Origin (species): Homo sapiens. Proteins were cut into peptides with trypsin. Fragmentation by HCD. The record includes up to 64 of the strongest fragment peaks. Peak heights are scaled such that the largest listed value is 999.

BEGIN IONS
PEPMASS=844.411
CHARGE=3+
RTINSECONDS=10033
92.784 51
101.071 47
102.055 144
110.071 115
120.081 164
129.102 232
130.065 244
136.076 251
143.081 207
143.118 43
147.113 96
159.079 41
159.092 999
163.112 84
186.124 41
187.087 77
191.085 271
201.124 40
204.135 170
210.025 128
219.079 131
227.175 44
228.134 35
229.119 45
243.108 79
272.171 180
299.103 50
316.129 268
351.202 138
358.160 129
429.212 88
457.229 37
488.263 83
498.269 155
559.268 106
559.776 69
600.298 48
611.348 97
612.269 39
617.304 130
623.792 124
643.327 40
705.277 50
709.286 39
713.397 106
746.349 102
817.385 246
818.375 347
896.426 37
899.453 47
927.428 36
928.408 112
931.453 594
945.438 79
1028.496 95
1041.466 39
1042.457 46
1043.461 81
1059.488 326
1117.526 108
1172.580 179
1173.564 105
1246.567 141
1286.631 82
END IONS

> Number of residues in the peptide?
It has 22 residues.

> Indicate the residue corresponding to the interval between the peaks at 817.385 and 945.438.
Peak-to-peak difference 128.053; matches glutamine (Q), residue mass 128.059.

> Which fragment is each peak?
| m/z | ion |
|---|---|
| 101.071 | imm Q |
| 102.055 | imm E |
| 110.071 | imm H |
| 120.081 | imm F |
| 129.102 | y(1)-H2O |
| 147.113 | y(1) |
| 159.092 | imm W |
| 186.124 | y(2)-H2O |
| 191.085 | a(2) |
| 201.124 | int. DL-CO |
| 204.135 | y(2) |
| 219.079 | b(2) |
| 227.175 | int. LI |
| 228.134 | int. LN |
| 229.119 | int. DL |
| 243.108 | int. NQ |
| 316.129 | int. WE |
| 351.202 | y(3) |
| 358.160 | int. EDL |
| 429.212 | int. IWE |
| 457.229 | b(9)-H2O++ |
| 488.263 | y(4) |
| 559.268 | b(10)++ |
| 617.304 | y(5) |
| 623.792 | b(11)++ |
| 643.327 | y(11)++ |
| 705.277 | b(7) |
| 746.349 | y(6) |
| 817.385 | y(7) |
| 818.375 | b(8) |
| 927.428 | y(8)-H2O |
| 928.408 | y(8)-NH3 |
| 931.453 | b(9) |
| 945.438 | y(8) |
| 1041.466 | y(9)-H2O |
| 1042.457 | y(9)-NH3 |
| 1059.488 | y(9) |
| 1117.526 | b(10) |
| 1172.580 | y(10) |
| 1246.567 | b(11) |

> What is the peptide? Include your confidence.
SMGGKEDLIWELLNQAQ[Deamidated]EHFGK
Posterior probability: 99%